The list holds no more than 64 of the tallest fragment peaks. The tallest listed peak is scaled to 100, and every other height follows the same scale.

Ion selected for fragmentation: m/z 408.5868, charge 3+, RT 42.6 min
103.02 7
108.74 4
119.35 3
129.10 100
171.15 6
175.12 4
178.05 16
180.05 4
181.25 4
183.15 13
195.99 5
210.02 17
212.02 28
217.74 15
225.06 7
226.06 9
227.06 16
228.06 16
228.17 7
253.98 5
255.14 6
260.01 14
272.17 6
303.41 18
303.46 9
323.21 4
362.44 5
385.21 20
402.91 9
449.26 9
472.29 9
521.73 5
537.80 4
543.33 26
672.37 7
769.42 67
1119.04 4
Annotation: 175.12 = y1+ +R, 272.17 = y2+ +P, 472.29 = y4+ +SI, 543.33 = y5+ +A, 672.37 = y6+ +E, 769.42 = y7+ +P, 385.21 = y7++, 449.26 = y8++ +K, 228.17 = b2+ +KV, 255.14 = y2-NH3+, 402.91 = prec-NH3+++
Leading candidate: KVVKPEASIPR
Estimated confidence: 0.99
Modified residues: none
Molecular formula: C55H98N16O15
Calculated monoisotopic mass: 1222.7398 Da
Mass error: -1.0 ppm
Intensity explained: 34%
Backbone bonds with an ion: 8 of 10
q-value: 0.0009
Protein match: Coiled-coil domain-containing protein 86 (Dvir\GJ15973, B4MAS9)
Species: Drosophila virilis
Measured neutral mass: 1222.739 Da
Residues the ladder does not order: K1-V2, S8-I9

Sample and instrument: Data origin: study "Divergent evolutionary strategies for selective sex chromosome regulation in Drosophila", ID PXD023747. Sample organism: Drosophila virilis. Sample conditions: treatment: FLAG-only control pull-down; extract: anti-FLAG affinity purification, on-bead tryptic digest. Protease: trypsin. Spectra from Q Exactive HF, fragmentation method HCD.